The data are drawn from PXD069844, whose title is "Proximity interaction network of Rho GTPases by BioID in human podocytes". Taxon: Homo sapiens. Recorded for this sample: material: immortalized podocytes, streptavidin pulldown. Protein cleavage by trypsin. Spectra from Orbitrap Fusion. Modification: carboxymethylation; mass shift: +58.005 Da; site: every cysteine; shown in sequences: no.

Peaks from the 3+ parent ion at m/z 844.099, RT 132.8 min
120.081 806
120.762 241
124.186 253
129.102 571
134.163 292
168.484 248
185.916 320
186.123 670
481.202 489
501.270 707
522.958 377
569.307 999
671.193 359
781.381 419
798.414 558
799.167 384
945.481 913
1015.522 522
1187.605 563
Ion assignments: y5 at 569.307, y7 +QT at 798.414, y8 +F at 945.481, y10 +EL at 1187.605, y18 2+ at 1015.522, b2 +GK at 186.123, b5 +SEV at 501.270, y1-H2O at 129.102, y7-NH3 at 781.381, F immonium at 120.081
Candidates: {"GKSEVPEDLAGFIELFQTPSHTK": "90%"}
PTMs: none; Chemical formula: C114H176N28O37; Intensity explained: 69%; Backbone bonds with an ion: 6 of 22; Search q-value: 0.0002; Source protein: Proliferation marker protein Ki-67 (MKI67, P46013)